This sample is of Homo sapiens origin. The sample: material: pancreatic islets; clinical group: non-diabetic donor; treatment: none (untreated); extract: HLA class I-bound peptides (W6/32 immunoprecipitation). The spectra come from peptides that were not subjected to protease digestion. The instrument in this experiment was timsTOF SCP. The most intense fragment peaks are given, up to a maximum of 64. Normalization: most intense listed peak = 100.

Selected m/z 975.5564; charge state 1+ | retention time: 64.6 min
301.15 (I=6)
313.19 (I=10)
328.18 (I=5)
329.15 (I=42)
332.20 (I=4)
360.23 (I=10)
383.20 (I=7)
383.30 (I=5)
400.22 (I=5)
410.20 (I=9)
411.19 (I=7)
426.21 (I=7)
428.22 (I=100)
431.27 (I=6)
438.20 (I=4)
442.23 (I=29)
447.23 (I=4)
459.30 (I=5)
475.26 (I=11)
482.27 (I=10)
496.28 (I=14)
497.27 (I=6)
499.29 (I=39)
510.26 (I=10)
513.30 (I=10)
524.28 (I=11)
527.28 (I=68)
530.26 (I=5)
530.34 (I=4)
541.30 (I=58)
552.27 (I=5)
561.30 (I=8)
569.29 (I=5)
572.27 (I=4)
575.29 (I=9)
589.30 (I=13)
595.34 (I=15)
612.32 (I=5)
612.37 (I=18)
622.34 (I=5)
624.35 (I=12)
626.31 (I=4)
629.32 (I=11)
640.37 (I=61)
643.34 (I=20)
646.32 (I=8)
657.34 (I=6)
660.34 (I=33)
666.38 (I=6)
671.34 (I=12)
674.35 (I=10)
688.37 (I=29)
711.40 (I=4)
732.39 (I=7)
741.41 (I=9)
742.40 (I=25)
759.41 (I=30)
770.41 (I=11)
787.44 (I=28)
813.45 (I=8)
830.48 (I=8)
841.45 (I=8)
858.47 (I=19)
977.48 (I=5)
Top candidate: VVNDVLFAV
Confidence in the match: very strong
Competing matches: -
Modifications: none
Chemical formula: C46H74N10O13
Matched intensity: 55%
Backbone bonds with an ion: 6 of 8
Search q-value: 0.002
Protein match: GSK3B-interacting protein (GSKIP, Q9P0R6)
Position in protein: 40-48
Taxon: Homo sapiens
Order not fixed by the main ion series: V1-N3
Peak annotations: b3 = 313.19 | int. VND = 329.15 | int. LFA = 332.20 | int. VLF = 360.23 | a4 = 400.22 | b4-H2O = 410.20 | b4-NH3 = 411.19 | b4 = 428.22 | y4-H2O = 431.27 | int. NDVL = 442.23 | int. DVLF = 475.26 | a5 = 499.29 | b5-NH3 = 510.26 | b5 = 527.28 | a6 = 612.37 | b6 = 640.37 | y7-H2O = 759.41 | b7-NH3 = 770.41 | b7 = 787.44 | a8 = 830.48 | b8-NH3 = 841.45 | b8 = 858.47